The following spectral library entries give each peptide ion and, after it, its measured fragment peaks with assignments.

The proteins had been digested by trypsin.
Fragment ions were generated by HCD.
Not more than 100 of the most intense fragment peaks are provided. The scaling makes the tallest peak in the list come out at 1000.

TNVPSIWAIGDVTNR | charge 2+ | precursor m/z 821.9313
110.072 -> 204
113.035 -> 35
116.071 -> 31
120.081 -> 331
129.066 -> 60
129.103 -> 179
130.087 -> 44
136.076 -> 264
141.067 -> 27
141.103 -> 32
143.119 -> 31 [int. IG-CO]
147.113 -> 76
157.097 -> 57 [int. PS-CO]
159.077 -> 42
159.093 -> 71 [Imm-W]
167.082 -> 72 [int. PS-H2O]
169.098 -> 42
171.077 -> 26
171.114 -> 38 [int. IG]
172.072 -> 47
173.130 -> 29 [int. SI-CO]
175.120 -> 186 [y1]
181.062 -> 26
183.115 -> 28 [int. SI-H2O]
183.149 -> 49
185.093 -> 143 [int. PS]
185.166 -> 52
186.088 -> 49
188.103 -> 51 [a2]
197.129 -> 58 [int. VP]
199.071 -> 49 [b2-NH3]
199.109 -> 34
199.182 -> 30
201.125 -> 52 [int. SI]
211.145 -> 26
212.104 -> 31
213.088 -> 29
213.160 -> 31
215.140 -> 71
216.099 -> 1000 [b2]
225.125 -> 29
226.470 -> 37
227.104 -> 28
229.120 -> 35
235.110 -> 31
244.166 -> 49
254.152 -> 28
256.095 -> 35
270.182 -> 45
274.107 -> 30
280.167 -> 128 [int. PSI-H2O]
287.173 -> 26 [a3]
288.204 -> 26
297.157 -> 34 [b3-H2O]
298.178 -> 102 [int. PSI]
315.168 -> 116 [b3]
343.125 -> 26
380.195 -> 32
398.206 -> 31 [int. NVPS]
447.153 -> 33
456.263 -> 39
484.260 -> 41 [int. PSIW]
489.281 -> 159 [y4]
537.285 -> 41
555.293 -> 68 [int. PSIWA]
561.299 -> 33
598.319 -> 30
604.309 -> 49 [y5]
661.330 -> 313 [y6]
664.857 -> 45 [y12^2+]
668.377 -> 27 [int. PSIWAI]
714.451 -> 29
762.372 -> 41
774.413 -> 244 [y7]
785.492 -> 34
803.438 -> 29
845.452 -> 273 [y8]
852.442 -> 29
872.531 -> 103
876.429 -> 46
900.929 -> 39
969.523 -> 27
987.552 -> 193
988.541 -> 39
1002.547 -> 32
1007.476 -> 29
1014.528 -> 27
1031.531 -> 504 [y9]
1067.550 -> 28
1100.634 -> 83
1144.613 -> 80 [y10]
1187.560 -> 30
1203.538 -> 55
1214.680 -> 99
1215.658 -> 48
1219.571 -> 29
1231.653 -> 89 [y11]
1285.693 -> 29
1311.672 -> 32 [y12-NH3]
1328.701 -> 673 [y12]
Probability correct: 0.99